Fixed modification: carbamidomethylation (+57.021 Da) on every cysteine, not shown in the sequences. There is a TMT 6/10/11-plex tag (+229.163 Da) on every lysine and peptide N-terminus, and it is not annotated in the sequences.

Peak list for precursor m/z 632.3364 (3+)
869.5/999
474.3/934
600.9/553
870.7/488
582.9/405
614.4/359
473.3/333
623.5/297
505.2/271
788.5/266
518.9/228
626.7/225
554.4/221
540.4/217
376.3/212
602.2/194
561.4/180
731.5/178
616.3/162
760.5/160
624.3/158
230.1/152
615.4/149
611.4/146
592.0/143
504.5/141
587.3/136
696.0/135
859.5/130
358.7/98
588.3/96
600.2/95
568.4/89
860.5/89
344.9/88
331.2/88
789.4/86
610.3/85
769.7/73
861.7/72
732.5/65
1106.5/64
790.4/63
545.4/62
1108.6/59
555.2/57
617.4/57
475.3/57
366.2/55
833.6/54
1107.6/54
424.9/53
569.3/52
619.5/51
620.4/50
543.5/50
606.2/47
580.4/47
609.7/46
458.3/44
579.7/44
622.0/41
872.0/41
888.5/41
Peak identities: 376.3: y1+ +K | 505.2: y2+ +E | 731.5: y4+ +PE | 366.2: y4++ | 788.5: y5+ +G | 587.3: b1+ +K | 358.7: b2++ +E | 518.9: b4++ +CC | 554.4: b5++ +A | 582.9: b6++ +G | 696.0: b8++ +PE | 760.5: b9++ +E | 616.3: y3-H2O+ | 545.4: b5-H2O++ | 859.5: y6+ or b3-NH3+ | 626.7: prec-H2O+++ | 732.5: y4+ iso1 | 789.4: y5+ iso1
Putative peptide: KECCAGPEEK (99%)
Mods: only the fixed ones
Theoretical neutral mass: 1893.9897 Da
Mass error: -1.2 ppm
Bond coverage: 7 of 9
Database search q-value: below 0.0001
Organism: Homo sapiens
Residues whose order the peaks leave open: P7-E8

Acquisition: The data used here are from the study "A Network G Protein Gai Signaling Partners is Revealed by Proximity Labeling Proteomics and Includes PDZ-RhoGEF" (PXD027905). Species of origin: Homo sapiens. Enzyme used for proteolysis: trypsin. Fragment spectra were generated by CID and measured on Orbitrap Fusion. Expect fragment mass errors of up to 0.5 m/z.